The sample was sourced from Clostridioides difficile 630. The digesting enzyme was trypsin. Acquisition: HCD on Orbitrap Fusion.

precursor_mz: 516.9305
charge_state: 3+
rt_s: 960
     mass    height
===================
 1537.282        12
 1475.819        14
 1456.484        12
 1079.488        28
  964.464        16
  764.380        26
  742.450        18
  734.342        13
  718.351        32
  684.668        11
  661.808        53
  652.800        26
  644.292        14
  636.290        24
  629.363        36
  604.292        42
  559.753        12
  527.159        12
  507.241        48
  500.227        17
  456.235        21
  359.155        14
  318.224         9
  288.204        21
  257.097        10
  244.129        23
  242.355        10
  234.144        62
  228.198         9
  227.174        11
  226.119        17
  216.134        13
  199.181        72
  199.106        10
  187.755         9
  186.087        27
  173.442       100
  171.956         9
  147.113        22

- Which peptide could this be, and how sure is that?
  LLDKDAEKEGSESK [99%]

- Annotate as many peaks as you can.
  [(147.113, "y1"), (234.144, "y2"), (507.241, "y5"), (636.290, "y6"), (764.380, "y7"), (964.464, "y9"), (1079.488, "y10"), (604.292, "y11²⁺"), (661.808, "y12²⁺"), (718.351, "y13²⁺"), (227.174, "b2"), (216.134, "y2-H2O"), (652.800, "y12-H2O²⁺"), (199.181, "a2"), (244.129, "int. DK"), (359.155, "int. DKD")]

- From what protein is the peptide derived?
  37-kD nucleoid-associated bacterial protein (CD630_10610, Q18AR5), residues 175 to 188.

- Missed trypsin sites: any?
  2, on the C-terminal side of K4 and K8.

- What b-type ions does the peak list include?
  b2.